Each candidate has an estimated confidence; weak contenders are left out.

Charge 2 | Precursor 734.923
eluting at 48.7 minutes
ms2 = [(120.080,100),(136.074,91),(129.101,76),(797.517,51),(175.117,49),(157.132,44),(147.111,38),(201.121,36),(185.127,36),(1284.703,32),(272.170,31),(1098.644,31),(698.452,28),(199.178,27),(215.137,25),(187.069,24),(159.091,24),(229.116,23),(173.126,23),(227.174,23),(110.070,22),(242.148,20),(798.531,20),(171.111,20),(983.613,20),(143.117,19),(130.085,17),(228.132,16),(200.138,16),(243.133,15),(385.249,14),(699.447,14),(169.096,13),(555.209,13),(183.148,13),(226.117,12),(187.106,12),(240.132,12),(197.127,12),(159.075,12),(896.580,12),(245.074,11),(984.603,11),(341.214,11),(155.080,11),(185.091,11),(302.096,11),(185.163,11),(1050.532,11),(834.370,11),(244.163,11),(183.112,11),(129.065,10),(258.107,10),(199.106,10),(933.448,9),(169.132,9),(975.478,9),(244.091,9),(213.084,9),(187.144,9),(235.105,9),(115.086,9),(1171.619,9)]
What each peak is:
175.12 → y1 +R
272.17 → y2 +P
385.25 → y3 +I
698.45 → y6 +SLI
797.52 → y7 +V
896.58 → y8 +V
983.61 → y9 +S
1098.64 → y10 +D
1284.70 → y12 +GE
185.13 → b2 +LA
242.15 → b3 +G
157.13 → a2
258.11 → int(AGE)
302.10 → int(GED)
Putative IDs:
1) LAGEDSVVSLIIPR (prob. 99%)
Modified residues: none | Calculated monoisotopic mass: 1467.8297 Da | Bonds covered: 10 of 13 | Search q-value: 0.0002 | Neutral mass: 1467.831 Da

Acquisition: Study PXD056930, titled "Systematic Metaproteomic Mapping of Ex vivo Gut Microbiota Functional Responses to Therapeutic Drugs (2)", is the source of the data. Sample details: organism: human gut metagenome; material: feces (ex vivo cultured gut microbiota). Enzymatic digestion was performed using trypsin. Run on Orbitrap Exploris 480, fragmented with HCD.